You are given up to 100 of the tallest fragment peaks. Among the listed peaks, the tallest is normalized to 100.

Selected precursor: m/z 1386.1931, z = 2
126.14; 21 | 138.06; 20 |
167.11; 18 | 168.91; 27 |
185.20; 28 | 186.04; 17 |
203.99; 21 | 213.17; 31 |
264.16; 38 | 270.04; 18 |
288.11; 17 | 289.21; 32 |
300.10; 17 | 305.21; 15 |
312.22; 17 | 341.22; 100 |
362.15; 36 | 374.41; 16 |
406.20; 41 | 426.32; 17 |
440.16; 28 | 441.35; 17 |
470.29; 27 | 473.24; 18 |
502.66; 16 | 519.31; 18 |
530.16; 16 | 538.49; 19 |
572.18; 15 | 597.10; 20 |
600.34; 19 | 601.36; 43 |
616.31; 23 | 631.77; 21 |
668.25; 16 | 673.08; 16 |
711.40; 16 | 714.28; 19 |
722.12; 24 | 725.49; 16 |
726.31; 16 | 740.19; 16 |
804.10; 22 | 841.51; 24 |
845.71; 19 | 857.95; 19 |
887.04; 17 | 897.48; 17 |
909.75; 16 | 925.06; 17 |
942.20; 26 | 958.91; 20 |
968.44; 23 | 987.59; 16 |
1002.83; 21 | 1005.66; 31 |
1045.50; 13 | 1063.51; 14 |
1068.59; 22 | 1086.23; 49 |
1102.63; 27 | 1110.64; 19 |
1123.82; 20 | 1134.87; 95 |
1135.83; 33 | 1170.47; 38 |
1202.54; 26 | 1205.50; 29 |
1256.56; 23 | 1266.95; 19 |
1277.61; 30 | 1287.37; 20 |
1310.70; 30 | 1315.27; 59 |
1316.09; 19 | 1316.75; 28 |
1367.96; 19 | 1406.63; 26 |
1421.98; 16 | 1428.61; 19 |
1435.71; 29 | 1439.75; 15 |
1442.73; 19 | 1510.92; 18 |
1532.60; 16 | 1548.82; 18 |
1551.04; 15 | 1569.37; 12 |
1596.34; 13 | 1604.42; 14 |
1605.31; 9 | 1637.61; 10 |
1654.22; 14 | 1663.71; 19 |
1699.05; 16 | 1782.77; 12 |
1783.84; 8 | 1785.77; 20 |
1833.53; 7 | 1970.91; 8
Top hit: ASEISIASQVSGMAESYTASSIAQIAAK - fairly high, 90%
Mods: none
Monoisotopic mass: 2770.3695 Da
Mass error: +0.8 ppm
Explained intensity: 18%
Precursor neutral mass: 2770.372 Da
Labelled peaks:
* 270.04 = b_3-H2O
* 288.11 = b_3
* 289.21 = y_3
* 470.29 = b_5-H2O
* 530.16 = y_5
* 601.36 = y_6 or b_6
* 714.28 = y_7
* 968.44 = b_10-H2O
* 1045.50 = a_11
* 1086.23 = y_22^2
* 1102.63 = a_12
* 1310.70 = y_13
* 1439.75 = y_14
* 1510.92 = y_15
* 1548.82 = b_16
* 1699.05 = y_17
* 1785.77 = y_18
* 1970.91 = b_20

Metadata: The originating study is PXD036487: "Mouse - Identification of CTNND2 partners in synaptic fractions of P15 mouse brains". The sample is from Mus musculus. Recorded for this sample: strain: Swiss; material: brain synaptic membrane fraction; time: postnatal day 15. For digestion, trypsin was used. The peptide ions were fragmented by HCD; the mass spectrometer was Orbitrap Fusion. Low-resolution MS/MS; allow 0.5 m/z on fragment masses.